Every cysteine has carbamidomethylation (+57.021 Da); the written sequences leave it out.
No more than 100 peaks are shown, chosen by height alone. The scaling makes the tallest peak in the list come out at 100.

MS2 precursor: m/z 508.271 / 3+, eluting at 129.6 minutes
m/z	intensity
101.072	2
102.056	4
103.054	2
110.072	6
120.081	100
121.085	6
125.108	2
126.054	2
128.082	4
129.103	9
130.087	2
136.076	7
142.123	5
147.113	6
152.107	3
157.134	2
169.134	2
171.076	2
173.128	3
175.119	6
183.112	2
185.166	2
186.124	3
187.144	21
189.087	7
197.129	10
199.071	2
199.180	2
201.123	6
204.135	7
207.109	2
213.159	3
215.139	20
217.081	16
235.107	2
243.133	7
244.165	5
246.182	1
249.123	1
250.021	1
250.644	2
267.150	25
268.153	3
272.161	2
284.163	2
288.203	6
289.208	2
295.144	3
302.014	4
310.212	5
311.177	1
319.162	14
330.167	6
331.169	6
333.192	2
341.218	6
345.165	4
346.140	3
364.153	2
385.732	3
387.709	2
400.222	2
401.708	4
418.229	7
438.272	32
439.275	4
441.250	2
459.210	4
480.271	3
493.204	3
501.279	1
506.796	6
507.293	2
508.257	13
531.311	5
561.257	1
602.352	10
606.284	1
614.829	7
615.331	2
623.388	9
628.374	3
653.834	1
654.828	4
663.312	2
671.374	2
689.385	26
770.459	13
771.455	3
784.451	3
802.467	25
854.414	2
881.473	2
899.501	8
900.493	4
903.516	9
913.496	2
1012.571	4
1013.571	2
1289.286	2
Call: FFSELEFGKPPPK
Certainty: very strong, 99%
Close rivals: n/a
Elemental formula: C75H107N15O19
Calculated monoisotopic mass: 1521.7868 Da
Matched intensity: 43%
Bond coverage: 8 of 12
Protein match: Sorbin and SH3 domain-containing protein 1 (SORBS1, Q9BX66)
Species: Homo sapiens
Residues whose order the peaks leave open: S3-L5, G8-K9
Peak identities: immonium E = 102.056, immonium F = 120.081, immonium F M+1 = 121.085, y1-18 = 129.103, y1-17 = 130.087, y1 = 147.113, y2 = 244.165, a2 = 267.150, a2 M+1 = 268.153, b2 = 295.144, int(SEL) = 330.167, int(FGK) = 333.192, y3 = 341.218, int(FSE-18) = 346.140, int(FSE) = 364.153, y7^2 = 385.732, y4 = 438.272, y4 M+1 = 439.275, y8-18^2 = 441.250, int(SELE) = 459.210, b4-18 = 493.204, y11^2 = 614.829, y11^2 M+1 = 615.331, y6 = 623.388, y7 = 770.459, y7 M+1 = 771.455, y8 = 899.501
Probably mixed in: LTLSALVDGK (2+, m/z 508.80): y2 = 204.135, b2 = 215.139, y3 = 319.162, y4 = 418.229, y5 = 531.311, y6 = 602.352, y7 = 689.385, y8 = 802.467, y9 = 903.516

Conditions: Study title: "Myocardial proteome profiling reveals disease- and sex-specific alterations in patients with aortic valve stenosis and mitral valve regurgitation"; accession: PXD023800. Taxonomy: Homo sapiens. Conditions of this sample: run type: pooled QC; method: Q Exactive HF-X, label-free data-dependent acquisition, unfractionated. The protease used was trypsin. Fragmentation was done with HCD.